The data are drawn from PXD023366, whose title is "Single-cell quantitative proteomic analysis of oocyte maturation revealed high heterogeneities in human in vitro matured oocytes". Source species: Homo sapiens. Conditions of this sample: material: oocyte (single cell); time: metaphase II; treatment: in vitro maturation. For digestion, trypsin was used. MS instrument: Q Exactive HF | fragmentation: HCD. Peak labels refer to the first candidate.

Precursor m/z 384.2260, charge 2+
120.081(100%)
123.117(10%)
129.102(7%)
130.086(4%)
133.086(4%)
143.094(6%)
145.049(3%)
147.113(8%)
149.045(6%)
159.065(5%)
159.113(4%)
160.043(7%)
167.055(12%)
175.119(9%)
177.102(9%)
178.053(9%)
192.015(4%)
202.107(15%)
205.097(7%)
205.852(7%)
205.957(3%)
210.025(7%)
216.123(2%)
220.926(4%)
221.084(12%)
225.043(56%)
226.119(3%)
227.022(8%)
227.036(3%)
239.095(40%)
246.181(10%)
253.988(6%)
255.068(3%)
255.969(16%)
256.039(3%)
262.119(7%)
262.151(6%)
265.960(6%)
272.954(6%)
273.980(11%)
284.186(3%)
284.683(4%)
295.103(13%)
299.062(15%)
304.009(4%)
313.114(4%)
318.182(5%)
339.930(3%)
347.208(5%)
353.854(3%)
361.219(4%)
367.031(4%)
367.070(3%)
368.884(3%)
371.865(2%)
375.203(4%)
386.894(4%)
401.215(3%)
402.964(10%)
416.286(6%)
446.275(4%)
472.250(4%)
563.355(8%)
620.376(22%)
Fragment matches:
120.081 → F immonium
129.102 → y1-H2O
130.086 → y1-NH3
147.113 → y1
177.102 → a2
205.097 → b2
246.181 → y2
262.119 → GFG internal
318.182 → FGL internal
375.203 → GFGL internal
416.286 → y4
563.355 → y5
620.376 → y6
Rank 1: FGFGLVK
Confidence: leaning, 80%
Also possible: other [doubtful, 20%]
Measured neutral mass: 766.437 Da